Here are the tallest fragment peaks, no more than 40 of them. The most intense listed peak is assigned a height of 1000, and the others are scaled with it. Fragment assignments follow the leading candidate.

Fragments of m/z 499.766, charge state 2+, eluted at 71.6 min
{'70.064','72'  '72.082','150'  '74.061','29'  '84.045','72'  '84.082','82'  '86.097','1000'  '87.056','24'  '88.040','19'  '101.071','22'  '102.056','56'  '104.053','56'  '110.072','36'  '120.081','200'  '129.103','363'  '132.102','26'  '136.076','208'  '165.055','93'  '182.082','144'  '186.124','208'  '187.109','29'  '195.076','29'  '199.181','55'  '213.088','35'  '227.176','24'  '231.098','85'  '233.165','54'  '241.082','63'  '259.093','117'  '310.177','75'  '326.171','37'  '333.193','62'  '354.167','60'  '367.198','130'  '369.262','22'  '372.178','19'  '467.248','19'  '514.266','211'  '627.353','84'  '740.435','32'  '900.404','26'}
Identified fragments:
y1 +Y	182.082
y2 +K	310.177
y3 +G	367.198
y4 +F	514.266
y5 +I	627.353
y6 +I	740.435
b2 +EE	259.093
b3 +I	372.178
b2-H2O	241.082
b3-H2O	354.167
b4-H2O	467.248
a1	102.056
a2	231.098
internal-GK	186.124
internal-II-CO	199.181
internal-II	227.176
internal-FGK	333.193
imm(E-H2O)	84.045
imm(K-NH3)	84.082
imm(L/I)	86.097
imm(F)	120.081
imm(Y)	136.076
Possible identities:
* EEIIFGKY - confident, 99%
Modified residues: none
Elemental formula: C48H71N9O14
Monoisotopic mass: 997.5120 Da
Intensity explained: 73%
Cleavages seen: 6 of 7
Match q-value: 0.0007
Protein: Transcription factor HIVEP2 (HIVEP2, P31629)
Residues: 422-429

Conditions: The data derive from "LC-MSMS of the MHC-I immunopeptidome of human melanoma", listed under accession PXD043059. Derived from Homo sapiens. Experimental condition: extract: MHC class I immunoprecipitated peptides. Keep in mind that nobody digested this sample with a protease before measuring it. The experiment used orbitrap as its mass spectrometer.